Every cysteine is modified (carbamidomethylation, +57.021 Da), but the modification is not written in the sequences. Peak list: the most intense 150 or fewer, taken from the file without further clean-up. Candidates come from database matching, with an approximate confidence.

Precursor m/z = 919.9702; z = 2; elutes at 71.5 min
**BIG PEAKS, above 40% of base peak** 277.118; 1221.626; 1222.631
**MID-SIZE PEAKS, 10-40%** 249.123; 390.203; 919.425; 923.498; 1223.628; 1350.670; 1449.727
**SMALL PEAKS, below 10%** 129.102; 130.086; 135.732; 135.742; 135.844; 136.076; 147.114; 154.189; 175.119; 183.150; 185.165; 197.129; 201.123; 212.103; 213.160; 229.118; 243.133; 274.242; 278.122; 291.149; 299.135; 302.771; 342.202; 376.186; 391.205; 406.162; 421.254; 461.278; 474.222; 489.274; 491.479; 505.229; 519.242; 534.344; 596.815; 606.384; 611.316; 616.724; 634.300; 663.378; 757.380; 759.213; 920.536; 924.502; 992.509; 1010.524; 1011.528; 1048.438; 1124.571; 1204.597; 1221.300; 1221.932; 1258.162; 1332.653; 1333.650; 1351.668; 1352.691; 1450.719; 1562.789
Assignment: FEIVEPNSPYEIFVR
Confidence: confident
Other candidates: none found
Modified residues: none; Calculated mass: 1837.9251 Da; Error: +0.4 ppm; Matched intensity: 84%; Cleavages seen: 11 of 14; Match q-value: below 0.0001; Source protein: RE37929p (nyo, Q8IGS2); Position in protein: 528-542; Protein's organism: Drosophila melanogaster; Residues the ladder does not order: F1-E2, P9-Y10, F13-V14
Assigned peaks:
136.08 → Imm-Y
175.12 → y1
185.17 → int IV-CO
201.12 → int VE-CO
212.10 → int PN
213.16 → int IV
229.12 → int VE
243.13 → int EI
249.12 → a2
277.12 → b2
278.12 → b2 isotope
299.14 → int PNS
342.20 → int EIV
390.20 → b3
391.21 → b3 isotope
421.25 → y3
461.28 → a4
489.27 → b4
534.34 → y4
611.32 → y10++
663.38 → y5
923.50 → y7
924.50 → y7 isotope
992.51 → y8-H2O
1010.52 → y8
1011.53 → y8 isotope
1124.57 → y9
1204.60 → y10-NH3
1221.63 → y10
1222.63 → y10 isotope
1223.63 → y10 2nd isotope
1332.65 → y11-H2O
1333.65 → y11-H2O isotope
1350.67 → y11
1351.67 → y11 isotope
1449.73 → y12
1450.72 → y12 isotope

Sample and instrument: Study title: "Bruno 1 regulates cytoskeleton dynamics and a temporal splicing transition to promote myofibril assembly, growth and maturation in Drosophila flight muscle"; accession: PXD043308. The origin of the sample is Drosophila melanogaster. Recorded for this sample: material: flight muscle. Protease used: trypsin. Recorded with HCD fragmentation (instrument: Q Exactive HF).